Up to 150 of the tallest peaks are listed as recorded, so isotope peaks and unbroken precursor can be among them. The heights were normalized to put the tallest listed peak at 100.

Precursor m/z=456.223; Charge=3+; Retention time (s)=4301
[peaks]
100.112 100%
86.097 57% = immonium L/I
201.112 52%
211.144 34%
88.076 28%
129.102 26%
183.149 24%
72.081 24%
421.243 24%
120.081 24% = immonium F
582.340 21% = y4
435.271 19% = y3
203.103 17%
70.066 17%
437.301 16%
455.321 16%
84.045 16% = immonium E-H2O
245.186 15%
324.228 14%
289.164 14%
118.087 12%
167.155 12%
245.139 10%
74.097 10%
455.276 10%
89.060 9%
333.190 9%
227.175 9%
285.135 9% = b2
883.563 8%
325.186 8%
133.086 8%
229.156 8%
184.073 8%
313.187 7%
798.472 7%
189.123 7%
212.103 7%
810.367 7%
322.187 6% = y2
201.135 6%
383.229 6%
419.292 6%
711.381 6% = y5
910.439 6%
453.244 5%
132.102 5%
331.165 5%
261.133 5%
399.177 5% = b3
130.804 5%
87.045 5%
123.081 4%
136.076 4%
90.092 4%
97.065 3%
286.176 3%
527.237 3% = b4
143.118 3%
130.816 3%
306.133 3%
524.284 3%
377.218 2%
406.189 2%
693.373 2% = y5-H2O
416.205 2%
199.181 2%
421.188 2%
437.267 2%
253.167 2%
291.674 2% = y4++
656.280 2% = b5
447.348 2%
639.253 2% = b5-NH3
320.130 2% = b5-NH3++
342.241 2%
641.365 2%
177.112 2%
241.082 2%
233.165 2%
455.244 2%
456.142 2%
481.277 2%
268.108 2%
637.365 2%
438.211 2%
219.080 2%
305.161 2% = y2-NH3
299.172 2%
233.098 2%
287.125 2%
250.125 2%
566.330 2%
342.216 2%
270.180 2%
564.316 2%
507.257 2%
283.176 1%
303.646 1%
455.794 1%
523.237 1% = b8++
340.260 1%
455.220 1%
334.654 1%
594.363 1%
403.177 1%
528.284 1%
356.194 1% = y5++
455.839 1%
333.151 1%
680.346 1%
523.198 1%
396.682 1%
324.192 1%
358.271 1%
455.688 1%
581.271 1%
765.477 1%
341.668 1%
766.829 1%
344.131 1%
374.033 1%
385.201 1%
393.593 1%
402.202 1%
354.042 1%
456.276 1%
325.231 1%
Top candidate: FHNQEEFLRF
ID confidence: very strong, 99%
Other possibilities: -
Modified residues: none
Chemical formula: C64H87N17O17
Calculated monoisotopic mass: 1365.6466 Da
Intensity explained: 20%
Backbone bonds with an ion: 7 of 9
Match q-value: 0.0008
From protein: HLA class II histocompatibility antigen, DR beta 3 chain (HLA-DRB3, P79483)
Taxon: Homo sapiens
Residues the ladder does not order: F1-H2, R9-F10

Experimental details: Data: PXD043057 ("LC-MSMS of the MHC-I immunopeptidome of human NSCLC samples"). Sample from Homo sapiens. Experimental condition: material: lung tumor tissue; clinical group: non-small cell lung carcinoma; extract: MHC class I immunoprecipitation (W6/32), eluted peptides. The analysis was done without digesting the sample with a protease. Source instrument: orbitrap.